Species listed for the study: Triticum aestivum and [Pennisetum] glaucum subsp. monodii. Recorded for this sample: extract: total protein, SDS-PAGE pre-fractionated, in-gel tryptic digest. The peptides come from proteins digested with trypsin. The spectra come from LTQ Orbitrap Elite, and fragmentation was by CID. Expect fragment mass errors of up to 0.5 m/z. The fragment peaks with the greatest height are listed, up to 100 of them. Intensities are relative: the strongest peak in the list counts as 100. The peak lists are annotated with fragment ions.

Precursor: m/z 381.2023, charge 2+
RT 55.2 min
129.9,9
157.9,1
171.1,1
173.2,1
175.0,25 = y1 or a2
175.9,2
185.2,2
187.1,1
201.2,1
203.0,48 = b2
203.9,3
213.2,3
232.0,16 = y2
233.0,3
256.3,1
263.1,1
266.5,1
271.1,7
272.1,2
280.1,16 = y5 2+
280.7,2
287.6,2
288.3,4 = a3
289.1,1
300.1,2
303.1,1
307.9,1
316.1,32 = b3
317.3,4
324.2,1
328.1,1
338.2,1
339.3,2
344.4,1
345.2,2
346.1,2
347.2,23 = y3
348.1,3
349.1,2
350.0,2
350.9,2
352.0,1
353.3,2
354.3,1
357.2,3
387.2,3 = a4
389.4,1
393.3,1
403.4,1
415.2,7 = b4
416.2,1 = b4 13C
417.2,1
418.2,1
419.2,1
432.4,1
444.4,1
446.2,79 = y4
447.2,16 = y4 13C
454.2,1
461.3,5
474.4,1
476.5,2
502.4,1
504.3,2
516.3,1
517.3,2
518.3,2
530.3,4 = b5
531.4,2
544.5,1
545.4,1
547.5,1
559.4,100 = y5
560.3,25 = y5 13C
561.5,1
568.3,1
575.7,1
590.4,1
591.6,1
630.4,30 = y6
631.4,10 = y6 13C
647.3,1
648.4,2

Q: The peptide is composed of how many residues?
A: Number of residues: 7.

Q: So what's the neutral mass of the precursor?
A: 760.390 Da; that is (m/z − 1.00728) times 2.

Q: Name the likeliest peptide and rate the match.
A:
1. MAIVDGR - 90%
2. MALVDGR - 10%

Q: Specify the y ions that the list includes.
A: y2, y3, y4, y5 and y6.

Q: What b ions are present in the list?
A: b2, b3, b4 and b5.

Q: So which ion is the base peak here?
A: The peak at m/z 559.4 is the ion y5, which here means the last 5 residues (IVDGR), charge 1+.